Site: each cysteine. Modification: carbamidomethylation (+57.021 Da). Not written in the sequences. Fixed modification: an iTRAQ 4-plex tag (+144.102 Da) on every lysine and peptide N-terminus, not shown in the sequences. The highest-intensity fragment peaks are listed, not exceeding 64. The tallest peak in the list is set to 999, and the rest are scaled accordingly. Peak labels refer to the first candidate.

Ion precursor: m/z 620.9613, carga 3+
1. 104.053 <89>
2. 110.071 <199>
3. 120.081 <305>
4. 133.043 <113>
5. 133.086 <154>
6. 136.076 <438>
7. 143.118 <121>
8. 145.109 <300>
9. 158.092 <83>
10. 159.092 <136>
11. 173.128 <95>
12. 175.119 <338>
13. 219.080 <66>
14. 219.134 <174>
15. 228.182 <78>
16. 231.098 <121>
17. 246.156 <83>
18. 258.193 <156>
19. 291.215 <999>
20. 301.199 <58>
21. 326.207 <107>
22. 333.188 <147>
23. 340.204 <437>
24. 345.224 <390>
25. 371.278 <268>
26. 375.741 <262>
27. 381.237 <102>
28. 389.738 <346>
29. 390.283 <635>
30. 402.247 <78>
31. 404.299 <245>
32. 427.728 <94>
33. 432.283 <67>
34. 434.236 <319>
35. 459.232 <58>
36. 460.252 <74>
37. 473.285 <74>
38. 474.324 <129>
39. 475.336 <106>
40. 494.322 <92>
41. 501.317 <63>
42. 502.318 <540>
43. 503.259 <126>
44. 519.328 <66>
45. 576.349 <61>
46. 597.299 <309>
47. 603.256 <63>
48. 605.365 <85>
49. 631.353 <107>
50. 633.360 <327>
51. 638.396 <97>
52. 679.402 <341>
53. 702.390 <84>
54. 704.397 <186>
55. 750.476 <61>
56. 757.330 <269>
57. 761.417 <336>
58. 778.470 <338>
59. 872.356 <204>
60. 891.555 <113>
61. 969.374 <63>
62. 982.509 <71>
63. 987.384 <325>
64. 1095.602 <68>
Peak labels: b3 (502.318), immonium Y (136.076), y1 (175.119), b6 (761.417), b4 (633.360), y8 (987.384), y4 (434.236), y5 (597.299), intact tag (145.109), y6 (757.330), b2 (371.278), y7 (872.356), b5 (704.397), b1 (258.193), y3 (333.188), a3 (474.324), immonium C(cam) (133.043), immonium M (104.053), a4 (605.365), y1-NH3 (158.092), y2 (246.156), y8-H2O (969.374)
Peptide: LLMMAGIDDCYTSAR
Est. probability: 99%
Elemental formula: C75[13C]3H129N20[15N]O25S3
Intensity explained: 41%
Neutral mass: 1859.862 Da
Order taken from the database: none

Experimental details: The sample was sourced from Mus musculus. Conditions of this sample: material: sperm; itraq mix: Cmtm4 knockout and wild type. The peptides come from proteins digested with trypsin. Note that the instrument was Q Exactive.